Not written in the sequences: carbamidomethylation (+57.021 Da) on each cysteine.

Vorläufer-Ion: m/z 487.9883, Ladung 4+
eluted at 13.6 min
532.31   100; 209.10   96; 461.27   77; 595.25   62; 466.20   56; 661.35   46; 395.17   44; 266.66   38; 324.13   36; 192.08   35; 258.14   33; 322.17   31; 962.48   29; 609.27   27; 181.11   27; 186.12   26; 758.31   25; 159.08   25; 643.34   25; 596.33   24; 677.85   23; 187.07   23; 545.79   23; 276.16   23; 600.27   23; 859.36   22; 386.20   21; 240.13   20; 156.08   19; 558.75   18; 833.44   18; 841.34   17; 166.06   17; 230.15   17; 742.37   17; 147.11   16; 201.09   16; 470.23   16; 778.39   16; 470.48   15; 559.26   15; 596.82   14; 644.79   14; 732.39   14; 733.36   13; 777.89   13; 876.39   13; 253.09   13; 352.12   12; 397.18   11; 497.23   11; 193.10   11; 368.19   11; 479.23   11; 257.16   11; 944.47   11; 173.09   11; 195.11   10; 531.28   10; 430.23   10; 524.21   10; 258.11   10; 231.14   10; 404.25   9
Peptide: AHDAAEYTKETAEAGKEK
Estimated confidence: 99%
Not ruled out: none close
Calculated monoisotopic mass: 1947.9174 Da
Mass error: +3.4 ppm
Share of listed intensity explained: 83%
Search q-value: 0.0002
Measured neutral mass: 1947.924 Da
Fragment ions: y1+ at 147.11, y2+ at 276.16, y3+ at 404.25, y4+ at 461.27, y4++ at 231.14, y5+ at 532.31, y5++ at 266.66, y6+ at 661.35, y7+ at 732.39, y8+ at 833.44, y9+ at 962.48, y10++ at 545.79, y12++ at 677.85, y13++ at 742.37, y14++ at 777.89, y17++++ at 470.23, b2+ at 209.10, b3+ at 324.13, b4+ at 395.17, b5+ at 466.20, b6+ at 595.25, b7+ at 758.31, b8+ at 859.36, b10++ at 558.75, b11++ at 609.27, b12++ at 644.79, y2-H2O+ at 258.14, y6-H2O+ at 643.34, y6-H2O++ at 322.17, y9-H2O+ at 944.47, y13-H2O++ at 733.36, b8-H2O+ at 841.34, b11-H2O++ at 600.27, a2+ at 181.11, int DA-CO at 159.08, int TA at 173.09, int GK at 186.12, int DA at 187.07, int AE at 201.09, int TK at 230.15, int HD at 253.09, int AGK at 257.16, int EAGK at 386.20, int KETA at 430.23, y17++++ isotope at 470.48, y14++ isotope at 778.39

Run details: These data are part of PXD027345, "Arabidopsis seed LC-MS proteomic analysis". Biological source: Arabidopsis thaliana. Experimental condition: strain: Columbia-0; material: germinating seeds; genotype: wild type; extract: total protein, chloroform/methanol precipitation, tryptic digest. Enzymatic digestion was performed using trypsin. Data were collected with HCD fragmentation on Q Exactive HF.